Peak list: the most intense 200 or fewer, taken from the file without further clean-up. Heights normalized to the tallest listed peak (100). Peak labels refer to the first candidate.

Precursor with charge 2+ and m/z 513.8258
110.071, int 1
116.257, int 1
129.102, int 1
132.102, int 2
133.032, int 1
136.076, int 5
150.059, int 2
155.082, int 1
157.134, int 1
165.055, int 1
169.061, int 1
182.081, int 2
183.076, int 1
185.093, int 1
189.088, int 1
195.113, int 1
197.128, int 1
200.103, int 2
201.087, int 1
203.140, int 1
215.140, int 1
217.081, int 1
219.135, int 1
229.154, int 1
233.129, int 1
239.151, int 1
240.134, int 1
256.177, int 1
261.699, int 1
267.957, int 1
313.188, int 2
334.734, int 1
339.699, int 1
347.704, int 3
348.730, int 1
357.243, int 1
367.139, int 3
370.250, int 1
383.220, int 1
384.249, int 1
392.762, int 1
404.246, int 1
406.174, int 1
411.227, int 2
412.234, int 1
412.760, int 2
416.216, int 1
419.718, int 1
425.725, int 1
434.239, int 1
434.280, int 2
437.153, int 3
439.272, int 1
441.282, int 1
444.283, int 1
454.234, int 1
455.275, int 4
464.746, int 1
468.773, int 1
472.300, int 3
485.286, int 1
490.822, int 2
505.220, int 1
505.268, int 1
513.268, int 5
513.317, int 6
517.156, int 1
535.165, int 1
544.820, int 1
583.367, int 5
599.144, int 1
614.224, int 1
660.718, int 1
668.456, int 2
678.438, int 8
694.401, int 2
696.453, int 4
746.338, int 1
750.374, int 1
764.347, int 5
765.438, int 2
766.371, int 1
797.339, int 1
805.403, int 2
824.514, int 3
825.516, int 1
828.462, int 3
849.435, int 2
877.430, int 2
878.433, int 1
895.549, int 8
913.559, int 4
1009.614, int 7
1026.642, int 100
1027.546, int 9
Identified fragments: 1026.64 -> parent; 895.55 -> b(8); 678.44 -> b(6)-18; 583.37 -> b(5); 696.45 -> b(6); 455.28 -> b(4); 824.51 -> b(7); 412.76 -> b(7)(2+); 313.19 -> y(3)-18; 668.46 -> a(6); 132.10 -> y(1); 239.15 -> b(2)-17; 256.18 -> b(2); 404.25 -> b(7)-17(2+); 439.27 -> b(8)-18(2+); 348.73 -> b(6)(2+); 203.14 -> y(2); 444.28 -> y(4); 219.14 -> b(4)-18(2+); 825.52 -> b(7) M+1
Best match: VRAQKIQAL
Estimated confidence: almost certain, 99%
Competing matches: none in contention
Modified residues: none | Formula: C45H83N15O12 | Intensity explained: 54% | Backbone bonds with an ion: 6 of 8 | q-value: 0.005 | From protein: Cathepsin F (CTSF, Q9UBX1) | Position in protein: 216-224 | Organism: Homo sapiens | Measured neutral mass: 1025.637 Da | Order taken from the database: V1-R2, A3-Q4

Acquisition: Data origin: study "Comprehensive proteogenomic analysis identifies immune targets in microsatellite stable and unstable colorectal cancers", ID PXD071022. The specimen is from Homo sapiens. Data were acquired on peptides that had not been treated with a protease. The measurements were made on Orbitrap Ascend.